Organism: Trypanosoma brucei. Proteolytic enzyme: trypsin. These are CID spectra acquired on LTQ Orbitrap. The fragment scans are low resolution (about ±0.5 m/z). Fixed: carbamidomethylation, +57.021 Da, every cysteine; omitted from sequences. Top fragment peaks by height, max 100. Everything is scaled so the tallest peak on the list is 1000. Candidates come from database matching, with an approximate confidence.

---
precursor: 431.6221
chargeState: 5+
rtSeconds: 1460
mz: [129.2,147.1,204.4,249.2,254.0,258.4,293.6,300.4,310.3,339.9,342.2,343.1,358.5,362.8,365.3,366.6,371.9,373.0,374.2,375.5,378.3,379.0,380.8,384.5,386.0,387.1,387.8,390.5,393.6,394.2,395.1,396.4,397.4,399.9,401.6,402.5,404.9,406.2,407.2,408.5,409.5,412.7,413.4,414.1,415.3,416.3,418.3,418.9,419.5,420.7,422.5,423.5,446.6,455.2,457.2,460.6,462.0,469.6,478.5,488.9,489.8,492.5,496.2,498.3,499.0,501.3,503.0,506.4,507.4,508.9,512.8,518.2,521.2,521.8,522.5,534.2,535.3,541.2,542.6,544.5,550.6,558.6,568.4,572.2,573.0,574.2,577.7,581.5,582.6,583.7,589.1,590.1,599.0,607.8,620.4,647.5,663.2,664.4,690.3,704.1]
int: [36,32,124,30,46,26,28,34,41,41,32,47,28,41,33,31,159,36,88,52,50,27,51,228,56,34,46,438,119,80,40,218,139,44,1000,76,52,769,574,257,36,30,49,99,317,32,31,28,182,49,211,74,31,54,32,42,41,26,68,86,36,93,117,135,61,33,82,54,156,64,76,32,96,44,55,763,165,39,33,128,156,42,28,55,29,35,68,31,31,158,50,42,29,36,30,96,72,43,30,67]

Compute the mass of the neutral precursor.
2153.074 Da, which is the difference m/z − 1.00728 multiplied by 5.

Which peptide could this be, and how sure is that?
RFDDEHIQHDIKNVPYK, probability 99%

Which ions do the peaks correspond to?
147.1 → y1
204.4 → y3 2+
620.4 → y5
488.9 → y8 2+
534.2 → b4
663.2 → b5
521.2 → b8 2+
647.5 → b10 2+
550.6 → b13 3+
535.3 → b4 isotope

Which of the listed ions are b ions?
b4, b5, b8, b10 and b13.